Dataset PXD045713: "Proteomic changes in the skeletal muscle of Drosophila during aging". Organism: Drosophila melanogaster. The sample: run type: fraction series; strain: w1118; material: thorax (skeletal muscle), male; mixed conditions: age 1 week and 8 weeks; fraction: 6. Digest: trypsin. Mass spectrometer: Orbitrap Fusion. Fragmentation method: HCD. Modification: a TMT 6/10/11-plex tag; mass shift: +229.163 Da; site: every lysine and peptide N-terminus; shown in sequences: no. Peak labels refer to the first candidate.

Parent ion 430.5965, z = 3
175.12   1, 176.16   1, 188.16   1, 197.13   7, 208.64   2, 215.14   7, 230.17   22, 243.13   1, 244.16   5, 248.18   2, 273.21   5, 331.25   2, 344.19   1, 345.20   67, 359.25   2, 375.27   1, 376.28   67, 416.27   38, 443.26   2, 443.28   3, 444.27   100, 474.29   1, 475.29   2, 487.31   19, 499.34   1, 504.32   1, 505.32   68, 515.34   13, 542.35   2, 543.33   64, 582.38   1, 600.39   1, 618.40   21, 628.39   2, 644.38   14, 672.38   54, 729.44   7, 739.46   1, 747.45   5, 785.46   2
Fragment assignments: {"int. EL-CO": 215.14, "intact tag": 230.17, "int. EL": 243.13, "y2-H2O++": 244.16, "b1+": 345.20, "y1-NH3+": 359.25, "y1+": 376.28, "a2+": 416.27, "b2+": 444.27, "y2-H2O+": 487.31, "y2+": 505.32, "a3+": 515.34, "b3+": 543.33, "y3-H2O+": 600.39, "y3+": 618.40, "a4+": 644.38, "b4+": 672.38, "y4-H2O+": 729.44, "y4+": 747.45, "b5+": 785.46}
Assignment: DVVELEK, 0.50 or DVVEIEK, 0.50
These differ only by I and L, which have the same mass.
Neutral mass: 1288.768 Da